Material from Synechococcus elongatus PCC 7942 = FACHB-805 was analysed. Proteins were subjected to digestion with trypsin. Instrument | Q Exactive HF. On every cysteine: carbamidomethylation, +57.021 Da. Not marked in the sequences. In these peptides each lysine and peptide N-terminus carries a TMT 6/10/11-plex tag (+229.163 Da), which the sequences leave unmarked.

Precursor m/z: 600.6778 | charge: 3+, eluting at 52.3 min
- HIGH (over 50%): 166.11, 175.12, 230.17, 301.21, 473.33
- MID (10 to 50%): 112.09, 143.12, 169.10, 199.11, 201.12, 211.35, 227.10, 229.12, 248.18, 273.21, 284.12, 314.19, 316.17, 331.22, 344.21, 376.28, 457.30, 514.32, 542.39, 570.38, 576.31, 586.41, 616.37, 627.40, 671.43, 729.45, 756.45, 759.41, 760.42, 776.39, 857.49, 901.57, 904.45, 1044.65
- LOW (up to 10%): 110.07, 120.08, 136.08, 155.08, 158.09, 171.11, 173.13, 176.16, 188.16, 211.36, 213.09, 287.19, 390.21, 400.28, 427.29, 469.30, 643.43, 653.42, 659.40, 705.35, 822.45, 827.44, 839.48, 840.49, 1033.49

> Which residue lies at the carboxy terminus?
Arginine [R].

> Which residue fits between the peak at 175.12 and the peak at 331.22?
The gap is 156.10, which matches arginine (R), residue mass 156.10.

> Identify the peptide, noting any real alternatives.
#1 NLGLETVAVEVDRR, probability 99%

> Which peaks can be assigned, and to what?
112.09,imm R-17
158.09,y1-17
166.11,y2^2
175.12,y1
230.17,tag ion
314.19,y2-17
331.22,y2
344.21,b1
457.30,b2
514.32,b3
627.40,b4
756.45,b5
827.44,y7-17
839.48,b6-18
840.49,b6-18+i
857.49,b6
Apparently also in the isolation window: GIGLTPEGAAESVTNR (3+, m/z 600.99): y3 390.21, b2 400.28, b4 570.38, y5 576.31, b5 671.43, y6 705.35, y7 776.39, y9 904.45, y10 1033.49